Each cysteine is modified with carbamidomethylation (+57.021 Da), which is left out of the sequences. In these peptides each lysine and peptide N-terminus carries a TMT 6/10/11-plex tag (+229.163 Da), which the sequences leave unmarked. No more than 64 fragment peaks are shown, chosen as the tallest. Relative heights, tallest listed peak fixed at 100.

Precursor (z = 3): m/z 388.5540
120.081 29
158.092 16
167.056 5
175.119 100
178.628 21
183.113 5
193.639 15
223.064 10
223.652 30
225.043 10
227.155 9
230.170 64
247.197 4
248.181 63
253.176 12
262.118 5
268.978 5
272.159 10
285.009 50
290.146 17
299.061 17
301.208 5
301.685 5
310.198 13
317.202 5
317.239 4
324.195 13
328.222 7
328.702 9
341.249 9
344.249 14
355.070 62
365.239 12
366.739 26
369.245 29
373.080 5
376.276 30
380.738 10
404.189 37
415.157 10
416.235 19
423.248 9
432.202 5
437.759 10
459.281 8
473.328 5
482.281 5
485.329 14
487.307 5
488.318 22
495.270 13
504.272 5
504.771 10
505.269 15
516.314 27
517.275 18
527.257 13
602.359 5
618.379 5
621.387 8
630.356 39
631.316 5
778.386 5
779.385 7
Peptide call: RFNINDR
Certainty: 99%
Mods: only the fixed ones
Elemental formula: C47[13C]4H83N16[15N]O14
Precursor mass error: -0.7 ppm
Matched intensity: 39%
Precursor neutral mass: 1162.640 Da
Peak assignments:
* 120.081 = imm F
* 158.092 = y1-NH3
* 175.119 = y1
* 193.639 = b1++
* 230.170 = cleaved tag
* 290.146 = y2
* 324.195 = b3++
* 380.738 = b4++
* 404.189 = y3
* 437.759 = b5++
* 495.270 = b6++
* 516.314 = b2-NH3
* 517.275 = y4
* 630.356 = b3-NH3
* 631.316 = y5
* 778.386 = y6

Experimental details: Biological source: Homo sapiens. Cryo-pulverized tissue lysed in 8 M urea, reduced, alkylated, LysC/trypsin digested, TMT 10-plex labelled, high-pH reversed-phase fractionated (24 fractions), nanoLC C18 50 cm, 180 min gradient, Q Exactive DDA HCD. Sample conditions: material: lung tissue; clinical group: never-smoker lung adenocarcinoma without EGFR or ALK alteration; extract: tryptic peptides, high-pH reversed-phase fraction, global proteome; fraction: 21. Proteolytic enzyme: trypsin. Setup: Q Exactive, HCD.